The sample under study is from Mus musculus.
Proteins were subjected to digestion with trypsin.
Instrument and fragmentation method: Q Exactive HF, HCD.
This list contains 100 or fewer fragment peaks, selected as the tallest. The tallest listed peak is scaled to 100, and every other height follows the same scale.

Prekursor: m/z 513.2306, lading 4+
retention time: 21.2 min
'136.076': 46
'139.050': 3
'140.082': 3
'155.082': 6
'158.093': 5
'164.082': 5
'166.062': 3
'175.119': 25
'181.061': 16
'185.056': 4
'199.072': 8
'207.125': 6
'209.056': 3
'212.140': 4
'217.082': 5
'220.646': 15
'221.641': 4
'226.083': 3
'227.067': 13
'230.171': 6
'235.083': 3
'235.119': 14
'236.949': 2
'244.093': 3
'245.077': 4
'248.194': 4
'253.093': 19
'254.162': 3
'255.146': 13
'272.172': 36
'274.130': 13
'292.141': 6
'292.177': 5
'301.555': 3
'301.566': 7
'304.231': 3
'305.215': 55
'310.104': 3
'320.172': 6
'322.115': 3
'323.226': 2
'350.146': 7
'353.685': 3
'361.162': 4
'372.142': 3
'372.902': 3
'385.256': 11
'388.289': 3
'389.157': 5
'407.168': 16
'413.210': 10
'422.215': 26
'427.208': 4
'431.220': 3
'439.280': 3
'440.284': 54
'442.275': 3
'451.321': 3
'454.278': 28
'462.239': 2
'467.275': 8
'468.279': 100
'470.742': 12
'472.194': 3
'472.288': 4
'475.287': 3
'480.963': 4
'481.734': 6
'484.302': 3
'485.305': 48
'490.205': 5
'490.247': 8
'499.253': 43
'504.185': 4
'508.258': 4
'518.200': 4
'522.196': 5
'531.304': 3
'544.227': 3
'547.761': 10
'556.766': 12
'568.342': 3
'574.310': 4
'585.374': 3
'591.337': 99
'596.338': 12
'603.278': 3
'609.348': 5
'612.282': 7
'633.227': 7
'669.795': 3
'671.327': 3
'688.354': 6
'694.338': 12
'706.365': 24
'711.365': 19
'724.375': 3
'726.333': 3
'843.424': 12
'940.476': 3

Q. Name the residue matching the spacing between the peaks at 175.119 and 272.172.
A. Difference 97.053, in line with proline (P) (residue mass 97.053).

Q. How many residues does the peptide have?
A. Residues: 14.

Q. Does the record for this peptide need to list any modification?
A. Yes, it bears a TMTpro tag on the N-terminus and phosphorylation on S11.

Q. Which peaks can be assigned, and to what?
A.
ion	m/z
y(1)	175.119
y(2)	272.172
y(3)	385.256
b(1)	468.279
b(2)	596.338
b(3)	711.365
y(1)-17	158.093
y(2)-18	254.162
y(2)-17	255.146
y(4)-98	454.278
y(5)-98	591.337
y(6)-98	706.365
y(6)-98^2	353.685
y(7)-98	843.424
y(7)-98^2	422.215
y(8)-98	940.476
y(8)-98^2	470.742
y(9)-98^2	499.253
y(10)-98^2	556.766
b(3)-17	694.338
a(1)	440.284
a(2)	568.342
internal GP	155.082
internal PH-28	207.125
internal DE-28	217.082
internal DE-18	227.067
internal PH	235.119
internal QD	244.093
internal DE	245.077
internal HD	253.093
internal GPH	292.141
internal PHD	350.146
internal DGPH	407.168
imm Y	136.076
tag ion	305.215

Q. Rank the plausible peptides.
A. {"[+304.2071]-YQDEDGPHDHS[+79.9663]LPR": "very strong, 99%"}

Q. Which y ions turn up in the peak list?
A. y1, y2 and y3.

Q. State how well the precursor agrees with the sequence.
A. From the calculated m/z, 513.2301, an error of +0.9 ppm follows.